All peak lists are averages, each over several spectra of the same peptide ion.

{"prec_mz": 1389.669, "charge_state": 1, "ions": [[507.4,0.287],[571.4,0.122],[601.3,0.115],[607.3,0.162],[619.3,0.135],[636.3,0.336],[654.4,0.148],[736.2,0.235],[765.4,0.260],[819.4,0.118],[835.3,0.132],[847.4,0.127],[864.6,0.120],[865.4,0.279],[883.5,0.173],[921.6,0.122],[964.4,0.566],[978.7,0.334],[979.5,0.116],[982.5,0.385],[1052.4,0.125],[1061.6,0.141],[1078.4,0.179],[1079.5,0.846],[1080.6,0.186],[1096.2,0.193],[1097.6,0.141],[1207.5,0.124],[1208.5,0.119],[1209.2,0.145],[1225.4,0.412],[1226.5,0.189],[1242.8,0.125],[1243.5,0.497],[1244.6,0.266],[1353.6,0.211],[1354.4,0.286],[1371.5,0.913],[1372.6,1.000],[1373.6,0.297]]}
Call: FYTGGVEEVNFK
Conf.: 99%
Modified residues: none
Chemical formula: C65H92N14O20
Theoretical neutral mass: 1388.6612 Da
Intensity explained: 76%
Protein match: Ovalbumin-related protein Y (SERPINB14B, P01014)
Residues whose order the peaks leave open: N10-F11
Fragment assignments:
* 507.4 = y4
* 607.3 = b6-H2O
* 619.3 = y5-NH3
* 636.3 = y5
* 736.2 = b7-H2O
* 765.4 = y6
* 864.6 = y7
* 865.4 = b8-H2O
* 883.5 = b8
* 921.6 = y8
* 964.4 = b9-H2O
* 978.7 = y9
* 982.5 = b9
* 1061.6 = y10-H2O
* 1078.4 = b10-H2O
* 1079.5 = y10
* 1080.6 = y10 iso1
* 1225.4 = b11-H2O
* 1226.5 = b11-H2O iso1
* 1242.8 = y11
* 1243.5 = b11
* 1244.6 = b11 iso1
* 1371.5 = precursor-H2O
* 1372.6 = precursor-NH3

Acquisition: Taxon: Gallus gallus. Peptide fragmentation: CID. The fragment scans are low resolution (about ±0.5 m/z).